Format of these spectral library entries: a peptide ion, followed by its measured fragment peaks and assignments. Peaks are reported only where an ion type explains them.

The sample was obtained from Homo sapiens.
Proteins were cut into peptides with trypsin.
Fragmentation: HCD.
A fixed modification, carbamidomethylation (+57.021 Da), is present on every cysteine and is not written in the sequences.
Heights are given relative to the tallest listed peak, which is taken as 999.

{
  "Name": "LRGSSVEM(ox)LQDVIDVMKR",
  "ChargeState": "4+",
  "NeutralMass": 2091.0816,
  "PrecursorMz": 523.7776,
  "mz_array": [101.071, 102.055, 175.119, 357.174, 434.255, 473.286, 483.269, 501.278, 533.323, 543.289, 543.786, 572.350, 600.346, 648.350, 701.393, 729.385, 761.433, 860.499, 876.428, 975.527],
  "intensity_array": [182, 385, 999, 176, 299, 203, 194, 598, 496, 200, 242, 404, 490, 740, 144, 569, 522, 214, 160, 301],
  "assignment": ["imm(Q)", "imm(E)", "y1", "internal-LQD", "y3", "a5", "b5-H2O", "b5", "y4", "y9-H2O++", "y9-NH3++", "a6", "b6", "y5", "a7", "b7", "y6", "y7", "b8", "y8"]
}
Conf.: 0.99

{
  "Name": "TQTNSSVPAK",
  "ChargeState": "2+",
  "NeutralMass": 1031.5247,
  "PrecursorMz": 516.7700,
  "mz_array": [101.071, 129.102, 130.086, 147.112, 202.118, 212.102, 213.086, 218.149, 230.113, 297.191, 315.201, 414.270, 457.237, 501.302, 588.333, 803.423, 914.456],
  "intensity_array": [47, 147, 92, 200, 35, 59, 42, 98, 286, 51, 999, 51, 49, 55, 91, 353, 42],
  "assignment": ["imm(Q)", "y1-H2O", "y1-NH3", "y1", "a2", "b2-H2O", "b2-NH3", "y2", "b2", "y3-H2O", "y3", "y4", "y9-H2O++", "y5", "y6", "y8", "y9-NH3"]
}
Conf.: 0.99